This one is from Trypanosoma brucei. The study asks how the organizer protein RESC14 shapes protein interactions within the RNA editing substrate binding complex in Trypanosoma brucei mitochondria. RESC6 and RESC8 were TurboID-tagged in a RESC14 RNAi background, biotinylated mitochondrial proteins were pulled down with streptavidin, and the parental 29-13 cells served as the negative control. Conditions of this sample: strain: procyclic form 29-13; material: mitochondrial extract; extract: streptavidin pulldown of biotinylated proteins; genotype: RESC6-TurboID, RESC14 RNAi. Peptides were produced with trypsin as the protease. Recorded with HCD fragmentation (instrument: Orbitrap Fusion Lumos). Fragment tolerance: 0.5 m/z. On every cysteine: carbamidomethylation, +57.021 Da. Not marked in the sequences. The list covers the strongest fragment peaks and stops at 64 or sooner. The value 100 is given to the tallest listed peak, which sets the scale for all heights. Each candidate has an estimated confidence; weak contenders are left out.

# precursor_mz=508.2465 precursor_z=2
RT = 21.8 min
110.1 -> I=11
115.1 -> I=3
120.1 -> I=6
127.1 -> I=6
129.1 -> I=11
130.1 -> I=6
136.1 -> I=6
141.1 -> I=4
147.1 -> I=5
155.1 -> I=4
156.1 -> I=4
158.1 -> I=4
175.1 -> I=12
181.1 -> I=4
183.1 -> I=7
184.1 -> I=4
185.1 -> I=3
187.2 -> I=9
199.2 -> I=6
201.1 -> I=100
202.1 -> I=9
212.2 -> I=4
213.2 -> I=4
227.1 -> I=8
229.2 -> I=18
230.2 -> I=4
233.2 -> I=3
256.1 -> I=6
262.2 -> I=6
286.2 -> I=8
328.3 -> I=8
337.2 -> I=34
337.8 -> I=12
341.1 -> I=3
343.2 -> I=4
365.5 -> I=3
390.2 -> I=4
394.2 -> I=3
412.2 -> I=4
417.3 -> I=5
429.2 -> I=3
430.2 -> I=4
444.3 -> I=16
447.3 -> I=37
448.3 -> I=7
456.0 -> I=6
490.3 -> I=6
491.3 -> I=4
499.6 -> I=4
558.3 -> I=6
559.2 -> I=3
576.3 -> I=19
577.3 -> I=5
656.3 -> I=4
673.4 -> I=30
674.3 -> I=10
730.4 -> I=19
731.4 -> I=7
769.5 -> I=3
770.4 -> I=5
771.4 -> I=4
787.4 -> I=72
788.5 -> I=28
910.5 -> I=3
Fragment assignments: 175.1: y1 +R | 262.2: y2 +S | 390.2: y3 +Q | 447.3: y4 +G | 576.3: y5 +E | 673.4: y6 +P | 337.2: y6²⁺ | 730.4: y7 +G | 787.4: y8 +G | 394.2: y8²⁺ | 229.2: b2 +DL | 286.2: b3 +G | 343.2: b4 +G | 430.2: y4-NH3 | 558.3: y5-H2O | 656.3: y6-NH3 | 769.5: y8-H2O | 770.4: y8-NH3 | 201.1: a2 | 448.3: y4 iso1 | 577.3: y5 iso1 | 674.3: y6 iso1 | 731.4: y7 iso1 | 788.5: y8 iso1
Call: DLGGPEGQSR (almost certain)
PTMs: none; Monoisotopic mass: 1014.4730 Da; Mass error: +5.3 ppm; Matched intensity: 66%; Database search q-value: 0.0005; Protein: Phytoene synthase (Tb11.01.1660, Q383T9); Observed mass: 1014.478 Da